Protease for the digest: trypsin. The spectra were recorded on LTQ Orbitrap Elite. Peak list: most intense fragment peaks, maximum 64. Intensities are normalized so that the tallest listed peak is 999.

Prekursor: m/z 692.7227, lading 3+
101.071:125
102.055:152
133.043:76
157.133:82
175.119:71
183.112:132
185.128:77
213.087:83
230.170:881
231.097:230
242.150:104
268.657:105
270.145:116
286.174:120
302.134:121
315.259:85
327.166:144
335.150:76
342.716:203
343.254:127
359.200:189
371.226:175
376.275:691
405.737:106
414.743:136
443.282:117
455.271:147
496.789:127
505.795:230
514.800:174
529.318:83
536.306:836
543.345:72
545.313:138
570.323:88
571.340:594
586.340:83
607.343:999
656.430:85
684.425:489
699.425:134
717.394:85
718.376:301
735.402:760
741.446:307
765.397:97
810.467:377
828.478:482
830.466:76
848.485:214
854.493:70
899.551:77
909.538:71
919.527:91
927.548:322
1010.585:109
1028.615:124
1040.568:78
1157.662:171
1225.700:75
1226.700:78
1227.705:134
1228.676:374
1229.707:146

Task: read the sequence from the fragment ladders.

Precursor record: m/z 692.7227 | charge 3+ | neutral mass 2075.146 Da.

y ions, from the C-terminus, starting at water plus a proton (19.018):
y1 376.275: +357.257 = K(+229.16)
y2 536.306: +160.031 = C(+57.02)
y3 607.343: +71.037 = A
y4 735.402: +128.059 = Q
y5 848.485: +113.083 = L/I
y6 919.527: +71.042 = A
From the last y ion to the whole peptide (MH+): 1156.63 = unidentified residues

The b ladder begins at 1.007 (a proton) and is read from the N-terminus:
b2 443.282: +442.275 = a gap that may be G + R, or N + V, after taking off the terminal +229.16 (this step gives no order)
b3 571.340: +128.058 = Q
b4 684.425: +113.085 = L/I
b5 741.446: +57.021 = G
b6 828.478: +87.032 = S
b7 927.548: +99.070 = V
b? 1228.676: +301.128 = unidentified residues

Across the two ladders, b 927.548 to the complement of y 919.527: 230.09 = a gap that may be E + T (this step gives no order)

Putting the steps together: [442.275 Da]QLGSV[230.09 Da]ALQAC[+57.0215]K[+229.1629]. This is not a full sequence. L is written for L/I.

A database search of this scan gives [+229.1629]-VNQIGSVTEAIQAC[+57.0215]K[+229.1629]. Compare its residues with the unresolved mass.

[+229.1629]-VN accounts for the 442.275 gap (calc. 442.274).
TE accounts for the 230.09 gap (calc. 230.090).
The peptide's calculated mass is 2075.145 Da.

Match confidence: confident, 99%
Assigned peaks: [(101.071, "imm Q"), (102.055, "imm E"), (133.043, "imm C(cam)"), (157.133, "internal AI-CO"), (185.128, "internal AI"), (213.087, "internal TE-H2O"), (230.170, "intact tag"), (231.097, "internal TE"), (242.150, "internal QI"), (268.657, "y2²⁺"), (302.134, "internal TEA"), (376.275, "y1"), (443.282, "b2"), (536.306, "y2"), (543.345, "a3"), (571.340, "b3"), (607.343, "y3"), (656.430, "a4"), (684.425, "b4"), (717.394, "y4-H2O"), (718.376, "y4-NH3"), (735.402, "y4"), (741.446, "b5"), (810.467, "b6-H2O"), (828.478, "b6"), (848.485, "y5"), (899.551, "a7"), (909.538, "b7-H2O"), (919.527, "y6"), (927.548, "b7"), (1010.585, "b8-H2O"), (1228.676, "b10")]